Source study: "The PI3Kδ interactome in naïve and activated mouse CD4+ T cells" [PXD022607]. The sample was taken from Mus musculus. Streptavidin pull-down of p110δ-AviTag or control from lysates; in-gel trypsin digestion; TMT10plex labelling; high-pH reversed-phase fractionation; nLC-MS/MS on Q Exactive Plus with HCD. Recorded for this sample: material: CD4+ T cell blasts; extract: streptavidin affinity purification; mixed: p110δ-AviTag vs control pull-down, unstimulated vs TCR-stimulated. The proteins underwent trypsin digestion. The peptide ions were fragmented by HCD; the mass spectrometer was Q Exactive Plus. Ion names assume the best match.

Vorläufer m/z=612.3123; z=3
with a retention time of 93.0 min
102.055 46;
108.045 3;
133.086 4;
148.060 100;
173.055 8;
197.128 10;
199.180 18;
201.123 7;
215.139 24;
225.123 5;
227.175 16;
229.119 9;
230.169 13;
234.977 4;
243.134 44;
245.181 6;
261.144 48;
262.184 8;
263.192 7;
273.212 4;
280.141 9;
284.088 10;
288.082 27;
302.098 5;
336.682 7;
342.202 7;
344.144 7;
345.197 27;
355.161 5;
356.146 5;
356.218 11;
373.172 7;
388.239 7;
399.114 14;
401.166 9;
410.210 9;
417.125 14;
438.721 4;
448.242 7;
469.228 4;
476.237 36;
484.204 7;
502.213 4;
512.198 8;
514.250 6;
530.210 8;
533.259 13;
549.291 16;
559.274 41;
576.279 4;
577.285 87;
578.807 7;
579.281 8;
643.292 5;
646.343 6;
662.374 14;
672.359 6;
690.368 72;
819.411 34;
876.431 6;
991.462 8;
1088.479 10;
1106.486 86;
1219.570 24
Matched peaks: 148.060 is y1 +E, 261.144 is y2 +I, 345.197 is b1 +(tmt)-D, 476.237 is b2 +M, 577.285 is b3 +T, 690.368 is b4 +L, 819.411 is b5 +E, 876.431 is b6 +G, 991.462 is b7 +D, 1106.486 is b8 +D, 1219.570 is b9 +L, 243.134 is y2-H2O, 559.274 is b3-H2O, 672.359 is b4-H2O, 1088.479 is b8-H2O, 448.242 is a2, 549.291 is a3, 662.374 is a4, 173.055 is int(GD), 197.128 is int(TL-H2O), 199.180 is int(LI-CO), 201.123 is int(DL-CO), 215.139 is int(TL), 227.175 is int(LI), 229.119 is int(DL), 284.088 is int(EGD-H2O), 288.082 is int(GDD), 302.098 is int(EGD), 342.202 is int(DLI), 344.144 is int(DDL), 356.218 is int(ILE), 401.166 is int(GDDL), 417.125 is int(EGDD), 102.055 is imm(E), 230.169 is tag ion
Candidate sequences:
1) (tmt)-DMTLEGDDLILEIE [very likely]
Modified residues: a TMT 6/10/11-plex tag on the N-terminus
Calculated monoisotopic mass: 1833.9121 Da
Mass error: +1.6 ppm
Explained intensity: 83%
Cleavages seen: 11 of 13
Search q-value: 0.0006
Precursor neutral mass: 1833.915 Da
Residues whose order the peaks leave open: I10-E12